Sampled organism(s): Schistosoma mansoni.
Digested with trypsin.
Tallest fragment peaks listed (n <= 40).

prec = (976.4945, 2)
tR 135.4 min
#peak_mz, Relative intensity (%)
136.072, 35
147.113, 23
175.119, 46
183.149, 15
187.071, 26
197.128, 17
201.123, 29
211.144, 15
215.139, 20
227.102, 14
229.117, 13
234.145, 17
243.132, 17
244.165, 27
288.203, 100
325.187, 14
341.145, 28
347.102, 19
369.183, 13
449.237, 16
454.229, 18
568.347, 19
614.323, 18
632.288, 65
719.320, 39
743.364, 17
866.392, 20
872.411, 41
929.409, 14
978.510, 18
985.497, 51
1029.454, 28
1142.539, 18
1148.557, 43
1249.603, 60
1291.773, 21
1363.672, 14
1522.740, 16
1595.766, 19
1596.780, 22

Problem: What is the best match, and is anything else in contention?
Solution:
  DLKPENLLYFSPADDSK | 0.90

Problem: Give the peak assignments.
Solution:
632.288,y6
719.320,y7
201.123,a2
341.145,int PEN
1029.454,y9
147.113,y1
1596.780,y14 isotope
866.392,y8
1595.766,y14
1142.539,y10
454.229,int PENL
234.145,y2
229.117,b2

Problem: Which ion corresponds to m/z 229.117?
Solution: Ion b2 is the peak at m/z 229.117: the first 2 residues (DL), charge 1+.

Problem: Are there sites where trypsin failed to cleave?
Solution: No.